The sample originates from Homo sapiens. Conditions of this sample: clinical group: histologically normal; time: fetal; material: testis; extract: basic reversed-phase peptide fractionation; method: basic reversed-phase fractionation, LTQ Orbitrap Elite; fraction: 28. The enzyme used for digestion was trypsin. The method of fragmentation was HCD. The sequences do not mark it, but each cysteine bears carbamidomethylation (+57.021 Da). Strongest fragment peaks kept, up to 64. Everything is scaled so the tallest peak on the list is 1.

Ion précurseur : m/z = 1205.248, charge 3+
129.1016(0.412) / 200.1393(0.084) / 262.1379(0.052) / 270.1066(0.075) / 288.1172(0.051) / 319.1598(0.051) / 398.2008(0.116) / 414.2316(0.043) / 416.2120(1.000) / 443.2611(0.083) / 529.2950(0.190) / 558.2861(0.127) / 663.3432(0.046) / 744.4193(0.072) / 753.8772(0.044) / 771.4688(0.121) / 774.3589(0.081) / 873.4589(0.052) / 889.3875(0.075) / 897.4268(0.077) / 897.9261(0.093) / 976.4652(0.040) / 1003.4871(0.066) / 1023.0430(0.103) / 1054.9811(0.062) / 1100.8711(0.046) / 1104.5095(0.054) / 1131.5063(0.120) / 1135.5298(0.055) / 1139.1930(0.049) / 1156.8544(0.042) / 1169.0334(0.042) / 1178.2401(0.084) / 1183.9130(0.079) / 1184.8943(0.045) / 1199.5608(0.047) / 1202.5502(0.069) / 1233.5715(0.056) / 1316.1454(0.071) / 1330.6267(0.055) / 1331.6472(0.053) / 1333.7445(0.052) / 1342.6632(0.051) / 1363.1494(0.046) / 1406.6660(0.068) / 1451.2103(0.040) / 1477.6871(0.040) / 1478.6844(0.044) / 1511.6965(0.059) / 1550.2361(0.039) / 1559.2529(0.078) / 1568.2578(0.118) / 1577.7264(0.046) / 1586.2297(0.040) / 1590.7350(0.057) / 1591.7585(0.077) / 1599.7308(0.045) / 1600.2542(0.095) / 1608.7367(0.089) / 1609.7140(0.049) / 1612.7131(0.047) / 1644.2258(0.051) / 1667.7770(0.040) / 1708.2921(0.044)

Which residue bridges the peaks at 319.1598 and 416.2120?
Subtraction gives 97.0522, which matches the residue mass of proline (P) (97.0528).

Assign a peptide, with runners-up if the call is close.
AKKDDTDDEIAKYDGKWEVEEM(+15.99)KESKLPGDK (0.99)

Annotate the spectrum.
129.1016 -> y1-H2O; 200.1393 -> b2; 262.1379 -> y2; 270.1066 -> int. PGD; 319.1598 -> y3; 398.2008 -> y4-H2O; 416.2120 -> y4; 443.2611 -> b4; 529.2950 -> y5; 558.2861 -> b5; 744.4193 -> y7; 774.3589 -> b7; 873.4589 -> y8; 889.3875 -> b8; 897.4268 -> b16++; 897.9261 -> b16++ isotope; 1003.4871 -> y17++; 1054.9811 -> b18++; 1104.5095 -> b19++; 1131.5063 -> b10; 1169.0334 -> b20++; 1183.9130 -> parent-CH4SO+++; 1199.5608 -> parent-NH3+++; 1202.5502 -> b11; 1233.5715 -> b21++; 1330.6267 -> b12; 1363.1494 -> y23++; 1406.6660 -> y12; 1577.7264 -> y27-NH3++; 1586.2297 -> y27++; 1590.7350 -> b14-H2O; 1599.7308 -> b27++; 1608.7367 -> b14; 1667.7770 -> b29-H2O++